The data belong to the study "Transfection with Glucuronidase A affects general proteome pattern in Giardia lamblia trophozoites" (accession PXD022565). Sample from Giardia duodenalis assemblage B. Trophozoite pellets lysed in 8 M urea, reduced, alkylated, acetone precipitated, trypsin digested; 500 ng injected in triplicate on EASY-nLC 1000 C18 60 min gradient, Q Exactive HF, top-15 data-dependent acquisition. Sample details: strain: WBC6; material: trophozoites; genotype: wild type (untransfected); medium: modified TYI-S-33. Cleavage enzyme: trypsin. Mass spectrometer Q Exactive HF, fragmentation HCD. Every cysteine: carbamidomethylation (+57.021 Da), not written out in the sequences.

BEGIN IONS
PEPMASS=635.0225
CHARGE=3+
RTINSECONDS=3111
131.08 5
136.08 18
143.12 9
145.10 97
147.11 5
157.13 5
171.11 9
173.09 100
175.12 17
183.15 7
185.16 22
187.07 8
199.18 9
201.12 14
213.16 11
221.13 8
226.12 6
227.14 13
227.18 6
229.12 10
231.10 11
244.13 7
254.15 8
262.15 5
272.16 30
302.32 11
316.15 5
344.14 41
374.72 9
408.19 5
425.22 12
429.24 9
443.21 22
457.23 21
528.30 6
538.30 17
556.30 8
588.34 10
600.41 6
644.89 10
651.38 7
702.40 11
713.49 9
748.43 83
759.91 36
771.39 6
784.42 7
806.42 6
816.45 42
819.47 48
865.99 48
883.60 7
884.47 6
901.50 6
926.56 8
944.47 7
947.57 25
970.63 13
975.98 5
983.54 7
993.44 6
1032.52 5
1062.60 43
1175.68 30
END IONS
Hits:
- TAVIDDIIDKAPLLYSR	99%
Mods: none
Molecular formula: C86H143N21O27
Mass error: -0.3 ppm
Matched intensity: 81%
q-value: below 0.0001
Protein match: inositol-3-phosphate synthase (QR46_3245, A0A132NRZ8)
Protein positions: 374-390
Organism: Giardia duodenalis
Peak labels:
175.12 y1
262.15 y2
425.22 y3
538.30 y4
651.38 y5
748.43 y6
374.72 y6++
819.47 y7
947.57 y8
1062.60 y9
1175.68 y10
588.34 y10++
644.89 y11++
702.40 y12++
759.91 y13++
816.45 y14++
865.99 y15++
901.50 y16++
173.09 b2
272.16 b3
408.19 y3-NH3
254.15 b3-H2O
145.10 a2
143.12 internal-AV-CO
171.11 internal-AV
185.16 internal-VI-CO
199.18 internal-II-CO
201.12 internal-ID-CO
213.16 internal-VI
227.18 internal-II
229.12 internal-ID
244.13 internal-DK
344.14 internal-IDD
443.21 internal-VIDD
457.23 internal-IDDI
136.08 Y immonium